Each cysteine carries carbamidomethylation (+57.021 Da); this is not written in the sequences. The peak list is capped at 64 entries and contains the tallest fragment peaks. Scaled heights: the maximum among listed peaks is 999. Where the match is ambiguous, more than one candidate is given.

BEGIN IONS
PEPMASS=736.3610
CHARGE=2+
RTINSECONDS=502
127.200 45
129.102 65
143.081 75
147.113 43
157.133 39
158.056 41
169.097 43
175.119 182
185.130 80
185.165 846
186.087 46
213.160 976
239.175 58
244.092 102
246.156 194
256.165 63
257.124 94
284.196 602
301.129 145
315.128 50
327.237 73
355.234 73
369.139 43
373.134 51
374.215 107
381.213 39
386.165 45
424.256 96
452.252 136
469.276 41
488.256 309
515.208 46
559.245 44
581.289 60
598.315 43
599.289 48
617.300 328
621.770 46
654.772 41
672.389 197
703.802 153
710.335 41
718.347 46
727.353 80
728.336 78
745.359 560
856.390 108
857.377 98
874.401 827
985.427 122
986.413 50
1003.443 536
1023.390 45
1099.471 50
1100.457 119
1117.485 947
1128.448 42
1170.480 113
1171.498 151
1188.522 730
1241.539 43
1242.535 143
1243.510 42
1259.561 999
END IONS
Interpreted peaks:
* 143.081 = internal AA
* 157.133 = internal LA-CO
* 175.119 = y1
* 185.130 = internal LA
* 185.165 = a2
* 186.087 = internal AN
* 213.160 = b2
* 244.092 = internal NE
* 246.156 = y2
* 256.165 = internal LAA
* 257.124 = internal AAN
* 284.196 = b3
* 315.128 = internal ANE
* 327.237 = a4
* 355.234 = b4
* 373.134 = internal NEE
* 374.215 = y3
* 386.165 = internal AANE
* 452.252 = b5-NH3
* 469.276 = b5
* 488.256 = y4
* 559.245 = y9^2+
* 581.289 = b6-NH3
* 598.315 = b6
* 599.289 = y5-H2O
* 617.300 = y5
* 621.770 = y11-NH3^2+
* 710.335 = b7-NH3
* 728.336 = y6-NH3
* 745.359 = y6
* 856.390 = y7-H2O
* 857.377 = y7-NH3
* 874.401 = y7
* 985.427 = y8-H2O
* 986.413 = y8-NH3
* 1003.443 = y8
* 1099.471 = y9-H2O
* 1100.457 = y9-NH3
* 1117.485 = y9
* 1171.498 = y10-NH3
* 1188.522 = y10
* 1241.539 = y11-H2O
* 1242.535 = y11-NH3
* 1259.561 = y11
Sequence: VLAANEEQENQAR
Probability correct: 99%
Error: +0.8 ppm
Intensity explained: 88%
Bond coverage: 11 of 12
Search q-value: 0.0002
Protein match: Leucine-rich repeat-containing protein 59 (LRRC59, A0A2B4SFC1)
Position in protein: 149-161
Measured neutral mass: 1470.707 Da

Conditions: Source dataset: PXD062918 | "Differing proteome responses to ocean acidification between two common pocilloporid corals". The sample was taken from Stylophora pistillata. The sample: material: whole body tissue; treatment: seawater pCO2 ~480 ppm (control); time: 62 days; medium: seawater at 28 C; method: Q Exactive HF, label-free. Enzyme used for proteolysis: trypsin. For these spectra the fragmentation method was HCD.